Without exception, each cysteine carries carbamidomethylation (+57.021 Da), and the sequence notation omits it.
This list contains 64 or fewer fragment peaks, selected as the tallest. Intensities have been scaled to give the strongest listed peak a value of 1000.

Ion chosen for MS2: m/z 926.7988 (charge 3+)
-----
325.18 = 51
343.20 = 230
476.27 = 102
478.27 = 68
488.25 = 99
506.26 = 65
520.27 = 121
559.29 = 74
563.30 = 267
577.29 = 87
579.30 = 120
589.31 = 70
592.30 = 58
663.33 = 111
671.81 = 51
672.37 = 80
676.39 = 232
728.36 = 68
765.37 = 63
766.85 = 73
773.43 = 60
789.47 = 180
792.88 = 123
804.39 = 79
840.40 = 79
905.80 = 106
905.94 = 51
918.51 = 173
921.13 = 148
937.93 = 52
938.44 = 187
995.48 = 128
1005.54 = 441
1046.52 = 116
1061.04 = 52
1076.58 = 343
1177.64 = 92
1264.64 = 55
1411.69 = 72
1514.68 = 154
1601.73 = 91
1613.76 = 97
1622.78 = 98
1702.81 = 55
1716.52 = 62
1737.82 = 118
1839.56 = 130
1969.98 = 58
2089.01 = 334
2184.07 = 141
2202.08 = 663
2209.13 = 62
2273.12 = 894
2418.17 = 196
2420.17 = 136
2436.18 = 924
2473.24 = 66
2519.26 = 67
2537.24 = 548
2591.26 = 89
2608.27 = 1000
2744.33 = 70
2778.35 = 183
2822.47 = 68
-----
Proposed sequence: AVATYALTLHDPNSM(ox)TASELLSSLEK
How sure: 0.99
Competing matches: none found
Modified residues: oxidation on M15
Molecular formula: C120H196N30O43S
Matched intensity: 76%
Backbone bonds with an ion: 18 of 25
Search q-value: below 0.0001
Measured neutral mass: 2777.375 Da
Fragment ions:
-----
325.18 = 51 "b(4)-H2O"
343.20 = 230 "b(4)"
476.27 = 102 "y(4)"
478.27 = 68 "a(5)"
488.25 = 99 "b(5)-H2O"
506.26 = 65 "b(5)"
520.27 = 121 "?"
559.29 = 74 "b(6)-H2O"
563.30 = 267 "y(5)"
577.29 = 87 "b(6)"
579.30 = 120 "?"
589.31 = 70 "y(11)++"
592.30 = 58 "?"
663.33 = 111 "?"
671.81 = 51 "?"
672.37 = 80 "b(7)-H2O"
676.39 = 232 "y(6)"
728.36 = 68 "?"
765.37 = 63 "?"
766.85 = 73 "?"
773.43 = 60 "b(8)-H2O"
789.47 = 180 "y(7)"
792.88 = 123 "b(15)-NH3++"
804.39 = 79 "?"
840.40 = 79 "?"
905.80 = 106 "?"
905.94 = 51 "y(17)-CH4SO++"
918.51 = 173 "y(8)"
921.13 = 148 "prec-NH3+++"
937.93 = 52 "y(17)++"
938.44 = 187 "?"
995.48 = 128 "?"
1005.54 = 441 "y(9)"
1046.52 = 116 "?"
1061.04 = 52 "?"
1076.58 = 343 "y(10)"
1177.64 = 92 "y(11)"
1264.64 = 55 "?"
1411.69 = 72 "y(13)"
1514.68 = 154 "?"
1601.73 = 91 "?"
1613.76 = 97 "?"
1622.78 = 98 "y(15)"
1702.81 = 55 "b(16)"
1716.52 = 62 "?"
1737.82 = 118 "y(16)"
1839.56 = 130 "?"
1969.98 = 58 "?"
2089.01 = 334 "y(19)"
2184.07 = 141 "y(20)-H2O"
2202.08 = 663 "y(20)"
2209.13 = 62 "y(21)-CH4SO"
2273.12 = 894 "y(21)"
2418.17 = 196 "y(22)-H2O"
2420.17 = 136 "?"
2436.18 = 924 "y(22)"
2473.24 = 66 "y(23)-CH4SO"
2519.26 = 67 "?"
2537.24 = 548 "y(23)"
2591.26 = 89 "y(24)-NH3"
2608.27 = 1000 "y(24)"
2744.33 = 70 "?"
2778.35 = 183 "?"
2822.47 = 68 "?"
-----

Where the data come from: Proteins were proteolysed with trypsin. Data acquired on timsTOF Pro.